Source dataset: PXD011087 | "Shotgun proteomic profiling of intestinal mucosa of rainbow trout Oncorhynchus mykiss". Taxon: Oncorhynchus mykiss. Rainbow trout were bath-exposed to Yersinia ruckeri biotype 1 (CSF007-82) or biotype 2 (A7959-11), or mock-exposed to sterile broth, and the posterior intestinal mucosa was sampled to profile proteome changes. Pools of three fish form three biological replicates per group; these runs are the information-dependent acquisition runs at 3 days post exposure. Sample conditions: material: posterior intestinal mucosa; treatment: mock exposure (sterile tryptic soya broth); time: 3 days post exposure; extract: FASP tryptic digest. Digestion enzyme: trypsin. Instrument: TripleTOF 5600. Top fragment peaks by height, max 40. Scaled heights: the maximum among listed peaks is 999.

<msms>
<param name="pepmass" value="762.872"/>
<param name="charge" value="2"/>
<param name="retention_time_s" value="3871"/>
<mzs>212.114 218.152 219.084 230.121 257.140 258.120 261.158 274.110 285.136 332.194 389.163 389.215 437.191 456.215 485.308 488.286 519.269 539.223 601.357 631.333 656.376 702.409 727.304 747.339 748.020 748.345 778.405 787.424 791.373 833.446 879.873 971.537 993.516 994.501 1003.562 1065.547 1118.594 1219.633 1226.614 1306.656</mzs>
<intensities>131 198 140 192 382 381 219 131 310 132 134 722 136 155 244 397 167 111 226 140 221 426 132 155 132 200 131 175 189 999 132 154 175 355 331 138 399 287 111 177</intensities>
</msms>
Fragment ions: 833.45 y8; 389.22 y4; 702.41 y7; 1118.59 y11; 488.29 y5; 1003.56 y10; 1219.63 y12; 601.36 y6; 261.16 y2; 1306.66 y13; 332.19 y3
ID: SMSTDGLMTLVGANK
Confidence in the match: 99%
Also possible: none
Chemical formula: C62H109N17O23S2
Calculated monoisotopic mass: 1523.7324 Da
Explained intensity: 45%
Bonds covered: 11 of 14
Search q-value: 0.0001
Precursor neutral mass: 1523.729 Da
Residues whose order the peaks leave open: S1-M2, G6-L7, N14-K15